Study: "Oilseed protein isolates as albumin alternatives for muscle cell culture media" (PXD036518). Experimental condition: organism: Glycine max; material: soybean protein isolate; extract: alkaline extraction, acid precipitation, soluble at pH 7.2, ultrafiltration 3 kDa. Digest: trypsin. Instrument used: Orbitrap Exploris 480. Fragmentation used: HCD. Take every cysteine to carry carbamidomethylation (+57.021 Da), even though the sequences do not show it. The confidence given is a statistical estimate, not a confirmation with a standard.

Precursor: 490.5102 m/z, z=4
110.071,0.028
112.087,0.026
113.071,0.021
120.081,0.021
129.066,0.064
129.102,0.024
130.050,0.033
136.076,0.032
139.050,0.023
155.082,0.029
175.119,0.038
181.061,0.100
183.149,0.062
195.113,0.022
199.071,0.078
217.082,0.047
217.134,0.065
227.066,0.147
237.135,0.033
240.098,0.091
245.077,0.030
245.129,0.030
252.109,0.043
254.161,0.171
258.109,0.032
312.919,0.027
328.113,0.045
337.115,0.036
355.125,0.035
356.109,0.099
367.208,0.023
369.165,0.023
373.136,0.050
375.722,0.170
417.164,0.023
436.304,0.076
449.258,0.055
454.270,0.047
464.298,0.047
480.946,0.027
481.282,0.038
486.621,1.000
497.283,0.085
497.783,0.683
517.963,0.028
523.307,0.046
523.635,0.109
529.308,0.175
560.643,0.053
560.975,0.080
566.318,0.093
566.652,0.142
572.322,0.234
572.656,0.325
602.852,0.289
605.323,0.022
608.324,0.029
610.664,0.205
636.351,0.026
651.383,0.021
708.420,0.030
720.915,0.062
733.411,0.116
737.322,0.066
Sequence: EDEQPRPIPFPRPQPR (99%)
PTMs: none | Monoisotopic mass: 1958.0122 Da | Explained intensity: 75% | Backbone bonds with an ion: 11 of 15 | Peptide ends: one end was not made by the enzyme
Interpreted peaks:
486.621,y12+++
497.783,y8++
572.656,y14+++ 13C
602.852,y10++
572.322,y14+++
610.664,y15+++
529.308,y13+++
254.161,y2-H2O
375.722,y6++
227.066,b2-H2O
733.411,y6-NH3
356.109,b3-H2O
240.098,int. EQ-H2O
497.283,y4
737.322,b6-H2O
217.134,int. PF-CO
720.915,y12-NH3++
449.258,y7++
373.136,int. DEQ
217.082,a2
464.298,int. PRPI
454.270,y11+++
175.119,y1
355.125,int. DEQ-H2O
258.109,int. EQ
245.129,int. PF
708.420,int. PRPIPF
245.077,b2
112.087,Imm-R-NH3
367.208,y6-NH3++
369.165,b6-H2O++
120.081,Imm-F